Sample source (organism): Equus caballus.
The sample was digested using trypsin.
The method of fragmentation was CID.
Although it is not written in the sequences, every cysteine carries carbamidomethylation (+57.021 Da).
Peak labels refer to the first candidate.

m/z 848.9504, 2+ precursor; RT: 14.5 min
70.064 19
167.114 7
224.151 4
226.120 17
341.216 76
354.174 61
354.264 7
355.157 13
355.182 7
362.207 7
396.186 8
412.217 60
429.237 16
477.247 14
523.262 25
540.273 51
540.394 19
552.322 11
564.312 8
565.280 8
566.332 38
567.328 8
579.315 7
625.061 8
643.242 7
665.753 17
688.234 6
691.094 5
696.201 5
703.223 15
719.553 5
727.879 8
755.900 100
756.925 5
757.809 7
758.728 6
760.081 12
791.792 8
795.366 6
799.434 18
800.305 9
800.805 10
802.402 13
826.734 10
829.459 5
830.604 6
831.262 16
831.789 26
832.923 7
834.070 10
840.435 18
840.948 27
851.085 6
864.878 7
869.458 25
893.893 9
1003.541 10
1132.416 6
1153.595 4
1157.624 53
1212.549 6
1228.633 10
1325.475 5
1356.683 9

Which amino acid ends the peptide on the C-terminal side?
K, lysine.

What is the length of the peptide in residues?
Length: 17 residues.

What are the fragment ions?
y3 (341.216); y5 (566.332); y10 (1003.541); y12 (1157.624); y12 2+ (579.315); y15 2+ (755.900); b4 (412.217); b5 (540.273); b13 (1228.633); b14 (1356.683); p-NH3 2+ (840.435); int(PQQ) (354.174); int(PGPSG) (396.186); imm(P) (70.064)

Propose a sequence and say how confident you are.
VSPQQPGPSGPVPQPPK
Estimated confidence: 0.99

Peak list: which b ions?
b4, b5, b13 and b14.

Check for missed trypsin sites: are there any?
None present.

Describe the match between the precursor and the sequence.
Theoretical m/z = 848.9545, thus error = -4.8 ppm.

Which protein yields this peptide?
Axonemal dynein light intermediate polypeptide 1 (DNALI1, F7DKP4), residues 33 to 49.